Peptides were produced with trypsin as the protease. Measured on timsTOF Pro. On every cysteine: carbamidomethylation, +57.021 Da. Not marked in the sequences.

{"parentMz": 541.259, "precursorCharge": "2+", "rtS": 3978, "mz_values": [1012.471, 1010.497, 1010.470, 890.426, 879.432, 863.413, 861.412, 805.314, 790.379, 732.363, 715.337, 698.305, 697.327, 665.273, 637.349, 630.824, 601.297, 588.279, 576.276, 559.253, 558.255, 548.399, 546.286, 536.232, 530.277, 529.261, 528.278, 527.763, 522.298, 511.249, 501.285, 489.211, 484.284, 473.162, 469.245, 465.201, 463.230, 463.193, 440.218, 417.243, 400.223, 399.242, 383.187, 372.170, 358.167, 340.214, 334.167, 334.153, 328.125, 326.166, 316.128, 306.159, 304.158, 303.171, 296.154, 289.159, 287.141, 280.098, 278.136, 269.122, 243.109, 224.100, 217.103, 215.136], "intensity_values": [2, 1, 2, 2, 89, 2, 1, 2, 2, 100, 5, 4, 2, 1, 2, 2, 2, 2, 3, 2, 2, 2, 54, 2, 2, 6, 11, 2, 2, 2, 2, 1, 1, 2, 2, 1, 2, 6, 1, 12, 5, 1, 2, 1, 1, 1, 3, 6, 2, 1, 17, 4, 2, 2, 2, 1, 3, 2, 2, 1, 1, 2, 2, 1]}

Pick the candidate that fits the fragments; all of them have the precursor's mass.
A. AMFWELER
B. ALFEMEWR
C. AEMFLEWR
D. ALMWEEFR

A = AMFWELER. How many b and y ions does each candidate match? 9 for A, 1 for B, 1 for C and 1 for D.

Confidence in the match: 0.99
Annotation: y5 at 732.363, y6 at 879.432, y4 at 546.286, int WE at 316.128, y3 at 417.243, y4-H2O at 528.278, y4-NH3 at 529.261, int FWE at 463.193, int FW at 334.153, y5-NH3 at 715.337, int FW-CO at 306.159, int FWEL at 576.276, y7 at 1010.470, y2 at 304.158, int WELE at 558.255, b4 at 536.232, b5 at 665.273, y6-H2O at 861.412, y6++ at 440.218